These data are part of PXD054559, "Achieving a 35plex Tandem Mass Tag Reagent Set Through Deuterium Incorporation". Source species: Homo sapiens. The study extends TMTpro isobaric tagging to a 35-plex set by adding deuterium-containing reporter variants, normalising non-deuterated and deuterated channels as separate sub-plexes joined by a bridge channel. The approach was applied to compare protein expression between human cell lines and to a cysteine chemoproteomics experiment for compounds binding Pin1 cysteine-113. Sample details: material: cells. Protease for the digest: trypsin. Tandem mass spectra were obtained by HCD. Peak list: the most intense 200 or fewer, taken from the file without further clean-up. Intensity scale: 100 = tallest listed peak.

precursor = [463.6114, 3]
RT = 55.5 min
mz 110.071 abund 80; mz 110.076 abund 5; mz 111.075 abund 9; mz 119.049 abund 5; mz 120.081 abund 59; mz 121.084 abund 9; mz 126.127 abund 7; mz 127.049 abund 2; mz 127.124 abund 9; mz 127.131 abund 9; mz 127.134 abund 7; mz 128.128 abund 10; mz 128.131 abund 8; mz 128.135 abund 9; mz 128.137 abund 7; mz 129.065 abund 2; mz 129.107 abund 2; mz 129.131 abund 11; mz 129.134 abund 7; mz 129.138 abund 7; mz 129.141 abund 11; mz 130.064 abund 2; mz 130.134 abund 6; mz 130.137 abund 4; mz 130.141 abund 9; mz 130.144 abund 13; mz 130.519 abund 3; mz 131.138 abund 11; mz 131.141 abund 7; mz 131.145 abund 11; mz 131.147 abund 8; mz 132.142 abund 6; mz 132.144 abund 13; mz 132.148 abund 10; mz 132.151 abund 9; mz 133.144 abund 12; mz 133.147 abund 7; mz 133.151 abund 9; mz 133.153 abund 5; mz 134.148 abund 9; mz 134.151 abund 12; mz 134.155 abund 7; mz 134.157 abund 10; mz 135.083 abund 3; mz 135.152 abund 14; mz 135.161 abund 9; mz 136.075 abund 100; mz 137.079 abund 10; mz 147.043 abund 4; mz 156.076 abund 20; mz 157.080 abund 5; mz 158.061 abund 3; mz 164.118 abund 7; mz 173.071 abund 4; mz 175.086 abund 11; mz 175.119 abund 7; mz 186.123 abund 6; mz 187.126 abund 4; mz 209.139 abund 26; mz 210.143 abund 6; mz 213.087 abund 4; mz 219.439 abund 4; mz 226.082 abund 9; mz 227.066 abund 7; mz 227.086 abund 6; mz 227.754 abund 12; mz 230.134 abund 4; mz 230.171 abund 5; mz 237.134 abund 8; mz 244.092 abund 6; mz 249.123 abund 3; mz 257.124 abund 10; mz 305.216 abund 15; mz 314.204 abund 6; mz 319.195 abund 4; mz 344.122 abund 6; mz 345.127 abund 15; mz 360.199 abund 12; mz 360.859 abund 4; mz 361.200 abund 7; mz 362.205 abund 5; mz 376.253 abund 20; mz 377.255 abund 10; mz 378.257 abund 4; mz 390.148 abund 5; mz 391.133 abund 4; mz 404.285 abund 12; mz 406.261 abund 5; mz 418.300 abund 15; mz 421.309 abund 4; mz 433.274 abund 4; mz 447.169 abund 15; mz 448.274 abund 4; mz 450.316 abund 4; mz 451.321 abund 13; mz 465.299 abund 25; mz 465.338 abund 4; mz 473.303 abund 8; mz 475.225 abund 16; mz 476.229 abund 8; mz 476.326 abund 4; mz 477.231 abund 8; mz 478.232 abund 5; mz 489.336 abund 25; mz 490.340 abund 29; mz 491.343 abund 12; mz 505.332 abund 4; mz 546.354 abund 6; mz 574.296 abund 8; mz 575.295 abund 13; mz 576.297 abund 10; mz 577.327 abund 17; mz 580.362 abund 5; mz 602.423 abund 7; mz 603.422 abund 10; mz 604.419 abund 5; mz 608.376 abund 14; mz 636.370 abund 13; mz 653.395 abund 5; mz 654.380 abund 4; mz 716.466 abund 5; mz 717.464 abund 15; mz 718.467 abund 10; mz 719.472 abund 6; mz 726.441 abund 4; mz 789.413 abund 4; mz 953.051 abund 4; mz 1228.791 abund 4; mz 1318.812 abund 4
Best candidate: (+304.21)-ALLNVVDNAR, high
Modifications: a TMTpro tag on the N-terminus
Theoretical neutral mass: 1387.8108 Da
Precursor mass error: +1.1 ppm
Share of listed intensity explained: 34%
Backbone bonds with an ion: 8 of 9
Source protein: 5'-3' exonuclease PLD3 (PLD3, Q8IV08)
Position in protein: 310-319
Taxon: Homo sapiens
Interpreted peaks: {"175.119": "y1 +R", "360.199": "y3 +NA", "475.225": "y4 +D", "574.296": "y5 +V", "376.253": "b1 +(+304.21)-A", "489.336": "b2 +L", "602.423": "b3 +L", "716.466": "b4 +N", "305.216": "whole tag", "126.127": "tag reporter", "127.124": "tag reporter", "127.131": "tag reporter", "127.134": "tag reporter", "128.128": "tag reporter", "128.131": "tag reporter", "128.135": "tag reporter", "128.137": "tag reporter", "129.131": "tag reporter", "129.134": "tag reporter", "129.138": "tag reporter", "129.141": "tag reporter", "130.134": "tag reporter", "130.137": "tag reporter", "130.141": "tag reporter", "130.144": "tag reporter", "131.138": "tag reporter", "131.141": "tag reporter", "131.145": "tag reporter", "131.147": "tag reporter", "132.142": "tag reporter", "132.144": "tag reporter", "132.148": "tag reporter", "132.151": "tag reporter", "133.144": "tag reporter", "133.147": "tag reporter", "133.151": "tag reporter", "133.153": "tag reporter", "134.148": "tag reporter", "134.151": "tag reporter", "134.155": "tag reporter", "134.157": "tag reporter", "135.152": "tag reporter", "135.161": "tag reporter", "377.255": "b1 13C", "378.257": "b1 13C2", "476.229": "y4 13C"}